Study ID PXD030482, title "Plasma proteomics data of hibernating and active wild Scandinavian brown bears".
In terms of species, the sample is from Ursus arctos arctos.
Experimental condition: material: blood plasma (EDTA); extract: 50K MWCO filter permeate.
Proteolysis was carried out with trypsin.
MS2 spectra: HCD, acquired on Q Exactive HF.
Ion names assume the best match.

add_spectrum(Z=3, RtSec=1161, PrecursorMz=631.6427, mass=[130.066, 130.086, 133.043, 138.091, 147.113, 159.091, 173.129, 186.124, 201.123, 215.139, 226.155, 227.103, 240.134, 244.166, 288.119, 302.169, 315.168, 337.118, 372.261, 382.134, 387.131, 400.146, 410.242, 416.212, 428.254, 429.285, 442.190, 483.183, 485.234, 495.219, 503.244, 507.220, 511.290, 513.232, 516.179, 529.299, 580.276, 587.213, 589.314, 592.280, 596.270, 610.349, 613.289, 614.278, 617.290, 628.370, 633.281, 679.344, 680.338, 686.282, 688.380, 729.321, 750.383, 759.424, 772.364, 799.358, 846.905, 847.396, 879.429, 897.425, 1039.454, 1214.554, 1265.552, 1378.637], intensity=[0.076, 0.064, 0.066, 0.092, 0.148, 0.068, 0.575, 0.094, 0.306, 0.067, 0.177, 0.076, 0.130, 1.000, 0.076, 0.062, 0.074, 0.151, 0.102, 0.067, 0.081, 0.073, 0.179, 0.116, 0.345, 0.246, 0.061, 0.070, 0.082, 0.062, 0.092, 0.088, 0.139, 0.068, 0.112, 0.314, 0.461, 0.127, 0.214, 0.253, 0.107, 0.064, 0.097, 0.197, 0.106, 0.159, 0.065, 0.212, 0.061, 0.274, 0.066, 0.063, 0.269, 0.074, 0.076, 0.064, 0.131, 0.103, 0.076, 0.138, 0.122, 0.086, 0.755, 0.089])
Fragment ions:
m/z 147.113: y1 +K
m/z 244.166: y2 +P
m/z 372.261: y3 +K
m/z 429.285: y4 +G
m/z 580.276: y5 +C(+47.98)
m/z 679.344: y6 +V
m/z 750.383: y7 +A
m/z 879.429: y8 +E
m/z 1039.454: y9 +C(+57.02)
m/z 1265.552: y11 +PE
m/z 633.281: y11++
m/z 1378.637: y12 +L
m/z 846.905: y15++ +GEK
m/z 897.425: y16++ +T
m/z 201.123: b2 +VT
m/z 628.370: b6
m/z 130.086: y1-NH3
m/z 226.155: y2-H2O
m/z 240.134: b3-H2O
m/z 173.129: a2
m/z 186.124: internal GK
m/z 227.103: internal PE
m/z 288.119: internal TGE
m/z 315.168: internal GEK
m/z 337.118: internal C(+47.98)GK
m/z 387.131: internal PEC(+57.02)
m/z 416.212: internal TGEK
m/z 428.254: internal GEKL
m/z 516.179: internal PEC(+57.02)E
m/z 587.213: internal PEC(+57.02)EA
m/z 686.282: internal PEC(+57.02)EAV
m/z 133.043: immonium C(cam)
Assignment: VTGEKLPEC(+57.02)EAVC(+47.98)GKPK
Confidence: good, 90%
Modifications: carbamidomethylation on C9 and trioxidation on C13
Matched intensity: 67%
Bonds covered: 13 of 16
Precursor neutral mass: 1891.906 Da
Stretches of unproven order: G3-K5, P7-E8